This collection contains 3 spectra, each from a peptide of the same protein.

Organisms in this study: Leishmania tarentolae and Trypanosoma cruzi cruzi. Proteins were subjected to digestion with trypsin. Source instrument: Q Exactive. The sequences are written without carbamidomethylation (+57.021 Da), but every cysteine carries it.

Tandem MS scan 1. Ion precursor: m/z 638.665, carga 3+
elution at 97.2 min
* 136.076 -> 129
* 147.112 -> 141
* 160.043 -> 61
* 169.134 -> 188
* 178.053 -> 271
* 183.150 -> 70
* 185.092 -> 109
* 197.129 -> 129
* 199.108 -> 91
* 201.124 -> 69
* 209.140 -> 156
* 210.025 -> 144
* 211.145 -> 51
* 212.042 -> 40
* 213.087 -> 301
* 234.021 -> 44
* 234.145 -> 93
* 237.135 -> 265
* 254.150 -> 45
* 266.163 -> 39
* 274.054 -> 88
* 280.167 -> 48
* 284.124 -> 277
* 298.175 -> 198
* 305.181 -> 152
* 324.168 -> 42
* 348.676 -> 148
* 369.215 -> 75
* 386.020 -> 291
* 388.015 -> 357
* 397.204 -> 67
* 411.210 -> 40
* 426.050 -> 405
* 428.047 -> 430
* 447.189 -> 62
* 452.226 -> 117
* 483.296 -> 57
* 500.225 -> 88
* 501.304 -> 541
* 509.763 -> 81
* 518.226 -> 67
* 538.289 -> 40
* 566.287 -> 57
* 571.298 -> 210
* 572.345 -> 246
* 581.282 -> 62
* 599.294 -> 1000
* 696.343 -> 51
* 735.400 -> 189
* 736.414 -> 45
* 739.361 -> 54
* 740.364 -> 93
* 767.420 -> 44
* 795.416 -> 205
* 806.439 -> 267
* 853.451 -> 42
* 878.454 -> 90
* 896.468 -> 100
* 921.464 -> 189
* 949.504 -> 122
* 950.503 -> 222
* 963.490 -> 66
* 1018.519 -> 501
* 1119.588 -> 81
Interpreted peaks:
* 147.112 = y1
* 305.181 = y3
* 501.304 = y5
* 572.345 = y6
* 735.400 = y7
* 806.439 = y8
* 921.464 = y9
* 1018.519 = y10
* 509.763 = y10^2
* 237.135 = b2
* 324.168 = b3
* 452.226 = b5
* 599.294 = b6
* 696.343 = b7
* 348.676 = b7^2
* 795.416 = b8
* 896.468 = b9
* 483.296 = y5-H2O
* 581.282 = b6-H2O
* 878.454 = b9-H2O
* 209.140 = a2
* 571.298 = a6
* 767.420 = a8
* 169.134 = int. PV-CO
* 185.092 = int. PD-CO
* 197.129 = int. PV
* 199.108 = int. TP
* 201.124 = int. VT
* 213.087 = int. PD
* 254.150 = int. PVG
* 280.167 = int. PVT-H2O
* 284.124 = int. PDA
* 298.175 = int. PVT
* 447.189 = int. PDAY
* 518.226 = int. PDAYA
* 136.076 = Imm-Y
Call: HVSAGFPVTPDAYAPVGTK
Estimated confidence: 0.99

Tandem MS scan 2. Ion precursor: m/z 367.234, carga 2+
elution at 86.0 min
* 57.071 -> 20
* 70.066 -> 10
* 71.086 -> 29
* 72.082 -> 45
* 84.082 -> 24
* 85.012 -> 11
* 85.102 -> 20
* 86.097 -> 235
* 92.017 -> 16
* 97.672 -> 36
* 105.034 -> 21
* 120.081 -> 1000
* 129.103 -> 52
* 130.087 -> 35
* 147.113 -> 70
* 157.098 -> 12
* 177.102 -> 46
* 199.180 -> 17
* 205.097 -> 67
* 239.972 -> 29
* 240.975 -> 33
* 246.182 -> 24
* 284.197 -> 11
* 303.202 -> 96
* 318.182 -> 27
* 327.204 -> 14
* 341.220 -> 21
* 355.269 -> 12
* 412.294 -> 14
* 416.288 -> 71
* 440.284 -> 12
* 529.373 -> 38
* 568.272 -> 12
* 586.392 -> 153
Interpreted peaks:
* 147.113 = y1
* 246.182 = y2
* 303.202 = y3
* 416.288 = y4
* 529.373 = y5
* 586.392 = y6
* 205.097 = b2
* 318.182 = b3
* 129.103 = y1-H2O
* 130.087 = y1-NH3
* 177.102 = a2
* 157.098 = int. GV
* 284.197 = int. GLI
* 341.220 = int. GLIG
* 72.082 = Imm-V
* 84.082 = Imm-K-NH3
* 86.097 = Imm-L/I
* 120.081 = Imm-F
Call: FGLIGVK
Estimated confidence: 0.99

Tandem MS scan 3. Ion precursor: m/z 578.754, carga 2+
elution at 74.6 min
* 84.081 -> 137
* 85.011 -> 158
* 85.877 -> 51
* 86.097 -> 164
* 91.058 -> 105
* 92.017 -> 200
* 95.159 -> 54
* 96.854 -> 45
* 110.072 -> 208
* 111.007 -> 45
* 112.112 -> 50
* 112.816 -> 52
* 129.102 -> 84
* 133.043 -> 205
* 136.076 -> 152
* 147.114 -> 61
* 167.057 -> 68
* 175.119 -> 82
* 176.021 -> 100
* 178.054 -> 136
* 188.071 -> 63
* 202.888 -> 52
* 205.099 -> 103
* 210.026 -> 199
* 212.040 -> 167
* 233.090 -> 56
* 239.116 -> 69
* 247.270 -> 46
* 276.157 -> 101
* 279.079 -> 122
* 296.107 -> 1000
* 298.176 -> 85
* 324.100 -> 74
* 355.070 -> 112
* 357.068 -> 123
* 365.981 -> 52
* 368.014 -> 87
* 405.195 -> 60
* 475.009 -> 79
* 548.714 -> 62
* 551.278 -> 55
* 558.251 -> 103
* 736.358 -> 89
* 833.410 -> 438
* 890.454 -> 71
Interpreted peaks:
* 147.114 = y1
* 276.157 = y2
* 405.195 = y3
* 736.358 = y6
* 833.410 = y7
* 324.100 = b2
* 129.102 = y1-H2O
* 133.043 = a1
* 296.107 = a2
* 298.176 = int. PSL
* 84.081 = Imm-K-NH3
* 86.097 = Imm-L/I
* 136.076 = Imm-Y
Call: CYPSLMEEK
Estimated confidence: 0.99

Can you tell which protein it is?
Large ribosomal subunit protein uL3m (LtaPh_2900300, A0A640KS05, Leishmania tarentolae).

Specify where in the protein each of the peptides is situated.
CYPSLMEEK (37-45), FGLIGVK (131-137), HVSAGFPVTPDAYAPVGTK (207-225).

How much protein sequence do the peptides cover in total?
7% of the protein: 35 of 467 residues.